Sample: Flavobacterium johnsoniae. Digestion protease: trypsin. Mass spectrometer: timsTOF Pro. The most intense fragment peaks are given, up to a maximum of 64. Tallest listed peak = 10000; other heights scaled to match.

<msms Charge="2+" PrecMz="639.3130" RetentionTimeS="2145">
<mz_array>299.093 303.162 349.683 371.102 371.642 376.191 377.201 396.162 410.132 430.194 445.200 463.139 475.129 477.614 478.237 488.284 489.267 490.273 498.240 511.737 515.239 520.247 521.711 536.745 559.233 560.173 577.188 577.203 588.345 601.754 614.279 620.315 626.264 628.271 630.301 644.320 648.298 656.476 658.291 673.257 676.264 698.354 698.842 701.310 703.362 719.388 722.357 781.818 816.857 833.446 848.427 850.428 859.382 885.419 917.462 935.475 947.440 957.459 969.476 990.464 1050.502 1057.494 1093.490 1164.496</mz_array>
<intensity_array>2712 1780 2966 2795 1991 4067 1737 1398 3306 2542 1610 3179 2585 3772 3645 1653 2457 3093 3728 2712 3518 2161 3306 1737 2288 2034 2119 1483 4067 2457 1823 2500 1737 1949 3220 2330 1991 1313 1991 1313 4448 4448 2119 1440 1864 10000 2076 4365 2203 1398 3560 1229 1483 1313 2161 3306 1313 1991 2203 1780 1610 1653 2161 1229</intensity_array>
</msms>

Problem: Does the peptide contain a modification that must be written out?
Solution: None.

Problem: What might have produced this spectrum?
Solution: INDSEMVLSNR
P(correct): 0.99

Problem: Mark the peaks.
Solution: 376.19 y3 | 588.35 y5 | 719.39 y6 | 848.43 y7 | 935.48 y8 | 1050.50 y9 | 430.19 b4 | 559.23 b5 | 917.46 y8-H2O | 673.26 b6-NH3 | 885.42 b8-NH3 | 630.30 precursor-H2O²⁺

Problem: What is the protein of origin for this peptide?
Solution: DUF4266 domain-containing protein (BKM63_16690, A0A1J7BPA1), residues 36 to 46.

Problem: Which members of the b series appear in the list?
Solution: b4 and b5.